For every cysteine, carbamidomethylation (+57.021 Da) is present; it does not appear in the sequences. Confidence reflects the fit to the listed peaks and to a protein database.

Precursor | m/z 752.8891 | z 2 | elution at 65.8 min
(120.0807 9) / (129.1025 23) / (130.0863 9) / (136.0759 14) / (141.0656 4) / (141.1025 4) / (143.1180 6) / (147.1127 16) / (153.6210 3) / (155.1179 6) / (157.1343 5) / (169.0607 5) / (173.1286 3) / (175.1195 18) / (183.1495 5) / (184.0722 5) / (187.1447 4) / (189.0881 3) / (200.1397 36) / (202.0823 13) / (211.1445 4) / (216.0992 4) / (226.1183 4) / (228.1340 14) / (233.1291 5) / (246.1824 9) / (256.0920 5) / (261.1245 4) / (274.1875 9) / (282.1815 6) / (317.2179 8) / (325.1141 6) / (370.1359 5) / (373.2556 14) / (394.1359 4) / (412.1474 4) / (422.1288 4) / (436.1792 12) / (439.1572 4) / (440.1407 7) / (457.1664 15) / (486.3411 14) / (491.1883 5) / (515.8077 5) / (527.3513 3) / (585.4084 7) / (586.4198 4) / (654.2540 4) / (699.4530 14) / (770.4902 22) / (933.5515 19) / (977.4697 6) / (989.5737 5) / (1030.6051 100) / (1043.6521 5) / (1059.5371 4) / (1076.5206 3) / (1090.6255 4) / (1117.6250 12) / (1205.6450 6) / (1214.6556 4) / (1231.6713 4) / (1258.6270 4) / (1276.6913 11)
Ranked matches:
* EGSNSPYANVIVVR, 99%
PTMs: none
Formula: C65H105N19O22
Error: -3.0 ppm
Explained intensity: 52%
Cleavages seen: 11 of 13
Observed mass: 1503.764 Da
Order not shown by the fragments: E1-S3
Interpreted peaks:
1030.6051	y9
770.4902	y7
933.5515	y8
175.1195	y1
457.1664	b5-18
699.4530	y6
136.0759	immonium Y
373.2556	y3
486.3411	y4
202.0823	internal SN
1117.6250	y10
274.1875	y2
585.4084	y5
169.0607	b2-18
184.0722	internal SN-18
256.0920	b3-18
370.1359	b4-18
515.8077	y9^2
233.1291	internal PY-28
1231.6713	y11
261.1245	internal PY
1214.6556	y11-17

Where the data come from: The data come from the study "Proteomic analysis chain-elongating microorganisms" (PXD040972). A chain-elongating enrichment culture dominated by Clostridium kluyveri was grown in batch bioreactors with ethanol as the only substrate (or with added acetate or butyrate) to test whether the catabolic stoichiometry shifts, for example to direct ethanol-to-hexanoate conversion. Whole-cell shotgun proteomics compared biomass from the inoculum with samples taken at the start of later metabolic phases of the ethanol-only batch, each injected in technical replicate. Recorded for this sample: organism: Clostridium kluyveri-dominated enrichment culture; material: cell pellet; medium: mineral medium. The proteins underwent trypsin digestion. How were the spectra acquired? On Q Exactive, using HCD.